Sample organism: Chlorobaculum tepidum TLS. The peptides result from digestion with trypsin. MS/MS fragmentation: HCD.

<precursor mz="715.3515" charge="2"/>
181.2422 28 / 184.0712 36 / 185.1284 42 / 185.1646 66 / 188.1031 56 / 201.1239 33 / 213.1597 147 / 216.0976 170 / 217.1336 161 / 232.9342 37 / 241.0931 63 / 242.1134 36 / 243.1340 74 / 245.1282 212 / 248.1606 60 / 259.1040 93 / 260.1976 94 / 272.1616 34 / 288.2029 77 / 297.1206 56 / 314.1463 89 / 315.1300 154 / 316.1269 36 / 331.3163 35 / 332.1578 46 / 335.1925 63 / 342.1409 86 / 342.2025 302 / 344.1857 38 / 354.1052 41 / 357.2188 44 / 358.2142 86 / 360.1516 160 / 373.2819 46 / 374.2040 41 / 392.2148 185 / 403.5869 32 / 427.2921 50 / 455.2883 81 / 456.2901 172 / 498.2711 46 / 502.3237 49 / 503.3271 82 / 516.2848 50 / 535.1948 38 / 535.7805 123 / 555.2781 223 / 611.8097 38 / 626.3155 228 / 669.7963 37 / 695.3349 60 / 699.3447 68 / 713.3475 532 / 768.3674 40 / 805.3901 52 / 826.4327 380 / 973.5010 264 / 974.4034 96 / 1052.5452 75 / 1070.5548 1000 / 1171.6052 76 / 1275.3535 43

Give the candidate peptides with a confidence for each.
GSNTPFISAYGSTK
Assignment confidence: very high
Lower-ranked matches: -

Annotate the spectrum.
int. NT-CO (188.1031), int. IS (201.1239), int. NT (216.0976), int. PF-CO (217.1336), b_3-H2O (241.0931), int. PF (245.1282), y_2 (248.1606), b_3 (259.1040), int. ISA (272.1616), a_4 (332.1578), y_3 (335.1925), b_4-H2O (342.1409), int. PFI (358.2142), b_4 (360.1516), y_4-H2O (374.2040), y_4 (392.2148), int. PFISA (516.2848), y_10(2+) (535.7805), y_5 (555.2781), y_6 (626.3155), y_7-H2O (695.3349), b_7-H2O (699.3447), y_7 (713.3475), y_8 (826.4327), y_9 (973.5010), y_10-H2O (1052.5452), y_10 (1070.5548), y_11 (1171.6052)

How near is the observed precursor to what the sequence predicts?
Error in ppm: 0.0 (calculated m/z 715.3515).

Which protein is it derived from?
Oxidoreductase, short chain dehydrogenase/reductase family (CT1771, Q8KBL5), residues 148 to 161.

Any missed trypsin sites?
Zero.